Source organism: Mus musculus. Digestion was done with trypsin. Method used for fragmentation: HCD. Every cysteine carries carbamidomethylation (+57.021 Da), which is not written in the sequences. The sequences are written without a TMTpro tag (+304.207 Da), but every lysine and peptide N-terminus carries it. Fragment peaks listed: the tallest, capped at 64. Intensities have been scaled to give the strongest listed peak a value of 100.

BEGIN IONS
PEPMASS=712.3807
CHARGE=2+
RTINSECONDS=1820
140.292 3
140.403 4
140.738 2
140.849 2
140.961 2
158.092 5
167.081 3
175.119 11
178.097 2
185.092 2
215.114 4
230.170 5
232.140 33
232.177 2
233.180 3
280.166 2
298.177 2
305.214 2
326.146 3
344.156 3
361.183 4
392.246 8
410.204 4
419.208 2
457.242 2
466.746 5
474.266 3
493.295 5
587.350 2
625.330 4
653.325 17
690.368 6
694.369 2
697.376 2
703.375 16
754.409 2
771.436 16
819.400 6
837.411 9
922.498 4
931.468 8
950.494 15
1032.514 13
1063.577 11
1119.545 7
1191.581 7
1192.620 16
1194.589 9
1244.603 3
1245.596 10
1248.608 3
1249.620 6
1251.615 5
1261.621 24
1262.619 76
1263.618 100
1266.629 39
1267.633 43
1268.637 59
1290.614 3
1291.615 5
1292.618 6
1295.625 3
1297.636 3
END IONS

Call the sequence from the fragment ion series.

Precursor at m/z 712.3807 and 2+, hence neutral mass 1422.747 Da.

The y ions, taken from the C-terminus, build up from water plus a proton (19.018):
y1 175.119: +156.101 = R
y2 232.140: +57.021 = G
y3 361.183: +129.043 = E
y4 474.266: +113.083 = L/I
y5 587.350: +113.084 = L/I
y7 771.436: +184.086 = maybe P + S; order not shown
y8 931.468: +160.032 = C(+57.02)
y9 1032.514: +101.046 = T
MH+ - last y ion: 391.24 = S with the terminal +304.21

Starting from a proton (1.007), the b series reads from the N-terminus:
b1 392.246: +391.239 = S with the terminal +304.21
b2 493.295: +101.049 = T
b3 653.325: +160.030 = C(+57.02)
b5 837.411: +184.086 = maybe P + S; order not shown
b6 950.494: +113.083 = L/I
b7 1063.577: +113.083 = L/I
b8 1192.620: +129.043 = E
From the last b ion to the whole peptide (MH+, less water): 213.12 = maybe G + R, or N + V; order not shown

Together the steps give STC{184.086}LLEGR, with each open stretch written as its mass. L = Leu or Ile.

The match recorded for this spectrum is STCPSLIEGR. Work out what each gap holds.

184.086 Da is PS, whose residues add up to 184.085.
Its calculated mass is 1422.746 Da, and the precursor gives 1422.747.

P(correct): 99%
Assignments: y1 at 175.119, y2 at 232.140, y3 at 361.183, y4 at 474.266, y5 at 587.350, y7 at 771.436, y8 at 931.468, y9 at 1032.514, b1 at 392.246, b2 at 493.295, b3 at 653.325, b5 at 837.411, b6 at 950.494, b7 at 1063.577, b8 at 1192.620, y1-NH3 at 158.092, y2-NH3 at 215.114, y3-NH3 at 344.156, y4-NH3 at 457.242, y7-NH3 at 754.409, b5-H2O at 819.400, a3 at 625.330, a6 at 922.498, p-H2O²⁺ at 703.375, int. PSL-H2O at 280.166, int. PSL at 298.177, tag ion at 305.214